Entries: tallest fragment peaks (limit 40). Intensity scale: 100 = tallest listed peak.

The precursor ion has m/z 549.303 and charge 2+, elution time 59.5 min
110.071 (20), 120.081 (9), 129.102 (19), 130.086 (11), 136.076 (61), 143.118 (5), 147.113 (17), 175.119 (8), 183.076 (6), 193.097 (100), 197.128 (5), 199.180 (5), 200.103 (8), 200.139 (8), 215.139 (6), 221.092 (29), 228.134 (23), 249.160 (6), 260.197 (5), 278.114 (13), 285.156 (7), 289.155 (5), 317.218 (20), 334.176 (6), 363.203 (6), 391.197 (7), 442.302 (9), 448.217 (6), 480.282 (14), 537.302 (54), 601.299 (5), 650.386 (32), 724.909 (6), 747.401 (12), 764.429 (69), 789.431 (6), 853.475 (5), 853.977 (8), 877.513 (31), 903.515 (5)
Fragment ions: 147.113 y1, 260.197 y2, 317.218 y3, 480.282 y4, 537.302 y5, 650.386 y6, 764.429 y7, 877.513 y8, 221.092 b2, 334.176 b3, 448.217 b4, 129.102 y1-18, 130.086 y1-17, 747.401 y7-17, 601.299 b6-17, 193.097 a2, 200.139 int(IN-28), 228.134 int(IN), 278.114 int(GYG), 285.156 int(NIG), 391.197 int(YIN), 136.076 Imm-Y
Ranked matches: {"GYINIGYGLK": "99%"}
PTMs: none; Theoretical neutral mass: 1096.5917 Da; Bond coverage: 8 of 9; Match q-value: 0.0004; Neutral mass: 1096.591 Da; Stretches of unproven order: G1-Y2

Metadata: The digesting enzyme was trypsin. Recorded with HCD fragmentation (instrument: Orbitrap Exploris 480).